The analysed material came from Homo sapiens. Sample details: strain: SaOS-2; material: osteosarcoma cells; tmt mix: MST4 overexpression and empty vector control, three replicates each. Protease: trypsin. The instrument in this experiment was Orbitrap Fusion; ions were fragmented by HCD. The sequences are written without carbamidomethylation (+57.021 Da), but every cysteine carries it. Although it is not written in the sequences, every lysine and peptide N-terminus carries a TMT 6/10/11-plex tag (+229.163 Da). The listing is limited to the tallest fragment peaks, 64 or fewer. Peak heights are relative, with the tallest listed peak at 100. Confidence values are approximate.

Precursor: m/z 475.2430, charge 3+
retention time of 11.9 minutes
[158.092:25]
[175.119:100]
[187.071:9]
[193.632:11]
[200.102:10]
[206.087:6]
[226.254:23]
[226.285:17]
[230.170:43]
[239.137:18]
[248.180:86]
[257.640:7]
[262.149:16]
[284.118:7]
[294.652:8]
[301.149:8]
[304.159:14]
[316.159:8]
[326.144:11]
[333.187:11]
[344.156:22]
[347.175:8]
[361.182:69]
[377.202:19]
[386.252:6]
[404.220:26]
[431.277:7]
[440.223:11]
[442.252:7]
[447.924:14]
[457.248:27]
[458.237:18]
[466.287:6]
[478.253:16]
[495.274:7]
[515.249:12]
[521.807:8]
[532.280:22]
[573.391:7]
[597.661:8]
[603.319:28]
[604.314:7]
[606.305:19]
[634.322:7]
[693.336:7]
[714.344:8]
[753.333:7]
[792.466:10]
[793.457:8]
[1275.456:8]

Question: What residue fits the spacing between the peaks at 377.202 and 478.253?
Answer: Observed 101.051, residue mass 101.048, matched to threonine (T).

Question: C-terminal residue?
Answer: The residue is arginine (R).

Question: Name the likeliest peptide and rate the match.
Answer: M[+15.9949]TQSQAQAASR
Confidence in the match: 99%

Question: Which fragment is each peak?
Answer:
- y1, 175.119
- y2, 262.149
- y3, 333.187
- y4, 404.220
- y5, 532.280
- y6, 603.319
- b1, 377.202
- b2, 478.253
- b3, 606.305
- b4, 693.336
- y1-NH3, 158.092
- y3-NH3, 316.159
- y5-NH3, 515.249
- y5-H2O^2, 257.640
- y7-NH3, 714.344
- internal QSQ-H2O, 326.144
- internal QSQ, 344.156
- whole tag, 230.170

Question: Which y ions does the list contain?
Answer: y1, y2, y3, y4, y5 and y6.

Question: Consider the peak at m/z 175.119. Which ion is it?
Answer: Identity of m/z 175.119: y1 - the last residue (R), charge 1+.

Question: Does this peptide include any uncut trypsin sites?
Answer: No site was missed.